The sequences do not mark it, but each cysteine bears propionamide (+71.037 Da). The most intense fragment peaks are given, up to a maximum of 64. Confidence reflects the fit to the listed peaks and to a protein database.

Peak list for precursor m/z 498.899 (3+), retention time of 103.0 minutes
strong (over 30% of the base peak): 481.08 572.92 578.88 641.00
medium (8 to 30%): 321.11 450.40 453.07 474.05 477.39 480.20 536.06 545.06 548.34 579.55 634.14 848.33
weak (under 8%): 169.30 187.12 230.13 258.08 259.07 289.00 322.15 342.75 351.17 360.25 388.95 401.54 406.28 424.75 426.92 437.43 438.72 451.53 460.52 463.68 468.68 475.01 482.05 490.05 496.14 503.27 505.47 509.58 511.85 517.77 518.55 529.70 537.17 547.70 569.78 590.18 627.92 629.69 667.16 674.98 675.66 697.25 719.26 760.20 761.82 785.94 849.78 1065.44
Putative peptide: QENFAEEVAAQMK - 0.99
Calculated mass: 1493.6820 Da | Bond coverage: 7 of 12 | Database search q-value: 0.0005 | Protein's organism: Eubacterium maltosivorans | Order not shown by the fragments: Q1-E2, N3-A5, Q11-K13
Explained peaks: y3 +QMK at 406.28, y4 +A at 477.39, y5 +A at 548.34, y7²⁺ +EV at 388.95, y8²⁺ +E at 453.07, b2 +QE at 258.08, b5 +NFA at 590.18, b6 +E at 719.26, b6²⁺ at 360.25, b7 +E at 848.33, b7²⁺ at 424.75, b8²⁺ +V at 474.05, b10²⁺ +AA at 545.06, a2 at 230.13, y9-NH3²⁺ or y9-H2O²⁺ at 480.20

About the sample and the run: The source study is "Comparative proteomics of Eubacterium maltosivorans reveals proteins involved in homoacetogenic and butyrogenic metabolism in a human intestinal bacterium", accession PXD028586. The biological source of the sample is Eubacterium maltosivorans. Conditions of this sample: material: cells; time: late exponential phase. Proteolysis: trypsin. Run on LTQ Orbitrap, fragmented with CID. Fragments were measured at unit resolution, so match them within 0.5 m/z.